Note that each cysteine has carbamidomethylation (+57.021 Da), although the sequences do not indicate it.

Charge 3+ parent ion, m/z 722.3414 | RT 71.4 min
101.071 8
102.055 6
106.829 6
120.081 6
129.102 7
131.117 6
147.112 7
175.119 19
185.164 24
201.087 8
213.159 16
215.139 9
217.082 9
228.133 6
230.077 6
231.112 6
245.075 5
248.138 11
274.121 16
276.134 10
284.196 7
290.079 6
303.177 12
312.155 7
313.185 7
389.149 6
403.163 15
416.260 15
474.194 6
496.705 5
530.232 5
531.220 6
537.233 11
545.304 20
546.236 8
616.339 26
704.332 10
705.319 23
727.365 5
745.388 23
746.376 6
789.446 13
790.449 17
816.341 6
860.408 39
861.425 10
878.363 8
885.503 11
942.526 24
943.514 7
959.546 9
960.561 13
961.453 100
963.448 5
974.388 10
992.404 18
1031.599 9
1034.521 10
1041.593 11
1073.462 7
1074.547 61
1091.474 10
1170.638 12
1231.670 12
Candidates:
1. QFTGGGSQDNVITDEAELQR: 99%
Modified residues: none; Monoisotopic mass: 2164.0033 Da; Share of listed intensity explained: 60%; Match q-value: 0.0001; Measured neutral mass: 2164.002 Da; Order not fixed by the main ion series: Q1-F2, T3-D9
Annotation: 101.071 is a1, 102.055 is imm E, 120.081 is imm F, 175.119 is y1, 185.164 is internal VI-CO, 201.087 is internal EA, 213.159 is internal VI, 215.139 is internal IT, 217.082 is internal TD, 230.077 is internal DN, 245.075 is internal DE, 248.138 is a2, 276.134 is b2, 303.177 is y2, 416.260 is y3, 474.194 is b5-NH3, 530.232 is b6-H2O, 531.220 is b6-NH3, 545.304 is y4, 616.339 is y5, 727.365 is y6-H2O, 745.388 is y6, 860.408 is y7, 878.363 is b9, 961.453 is y8, 974.388 is b10-H2O, 992.404 is b10, 1073.462 is b11-H2O, 1074.547 is y9, 1091.474 is b11
Looks chimeric with: ICEVGPALTELNK, 2+, precursor 722.38. Ions: 147.112 is y1, 274.121 is b2, 403.163 is b3, 885.503 is y8, 942.526 is y9, 1041.593 is y10, 1170.638 is y11

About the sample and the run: Sample: Marchantia polymorpha. Conditions of this sample: run type: fraction series; material: thallus with rhizoids; pooled conditions: Tak-1, Tak-2, Mpfer-1, Mpmri-1; extract: strong cation exchange fractionation; fraction: SCX fraction 5. enzyme=trypsin. Mass spectrometer: Q Exactive Plus. Fragmentation method: HCD.